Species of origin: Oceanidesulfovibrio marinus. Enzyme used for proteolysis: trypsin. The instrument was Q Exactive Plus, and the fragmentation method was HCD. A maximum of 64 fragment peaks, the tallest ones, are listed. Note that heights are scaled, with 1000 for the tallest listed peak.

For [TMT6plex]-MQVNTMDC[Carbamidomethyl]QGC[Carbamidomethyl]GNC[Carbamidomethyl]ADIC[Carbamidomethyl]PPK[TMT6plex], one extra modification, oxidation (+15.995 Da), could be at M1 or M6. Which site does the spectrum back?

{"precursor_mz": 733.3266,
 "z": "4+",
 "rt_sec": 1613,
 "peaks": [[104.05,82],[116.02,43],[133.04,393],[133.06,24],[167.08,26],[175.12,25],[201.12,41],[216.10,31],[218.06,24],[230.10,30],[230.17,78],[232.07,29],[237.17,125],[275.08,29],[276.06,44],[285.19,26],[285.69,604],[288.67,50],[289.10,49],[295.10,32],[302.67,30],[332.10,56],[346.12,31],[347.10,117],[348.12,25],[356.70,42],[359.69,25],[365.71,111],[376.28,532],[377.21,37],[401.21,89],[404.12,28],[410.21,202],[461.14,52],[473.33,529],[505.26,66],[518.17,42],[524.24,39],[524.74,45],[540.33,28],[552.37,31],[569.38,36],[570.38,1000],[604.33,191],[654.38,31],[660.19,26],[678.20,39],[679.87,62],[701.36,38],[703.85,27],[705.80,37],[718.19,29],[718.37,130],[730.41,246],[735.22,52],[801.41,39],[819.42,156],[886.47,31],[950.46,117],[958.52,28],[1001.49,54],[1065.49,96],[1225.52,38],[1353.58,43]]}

The modification is on M1: [TMT6plex]-M[Oxidation]QVNTMDC[Carbamidomethyl]QGC[Carbamidomethyl]GNC[Carbamidomethyl]ADIC[Carbamidomethyl]PPK[TMT6plex]. Agreement with b3 at 604.33, b4 at 718.37 and b5 at 819.42 is found for M1 but not for M6.

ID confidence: 0.99
Peak annotations:
570.38	y3
285.69	y3²⁺
376.28	y1
473.33	y2
133.04	imm. C(cam)
730.41	y4
604.33	b3
819.42	b5
718.37	b4
237.17	y2²⁺
347.10	int(C[Carbamidomethyl]AD)
950.46	b6
365.71	y4²⁺
1065.49	b7
104.05	imm. M
230.17	whole tag
505.26	b2
332.10	int(C[Carbamidomethyl]GN)
1001.49	b7-CH4SO
461.14	int(DC[Carbamidomethyl]QG)
289.10	int(C[Carbamidomethyl]Q)
276.06	int(DC[Carbamidomethyl])
1353.58	b9
801.41	b5-H2O
1225.52	b8
377.21	b1
552.37	y3-H2O
216.10	int(NT)
654.38	b4-CH4SO
346.12	int(C[Carbamidomethyl]QG)
886.47	b6-CH4SO
232.07	int(C[Carbamidomethyl]A)
275.08	int(NC[Carbamidomethyl])
404.12	int(DC[Carbamidomethyl]Q)
958.52	y6
540.33	b3-CH4SO
348.12	int(TMD)
218.06	int(GC[Carbamidomethyl])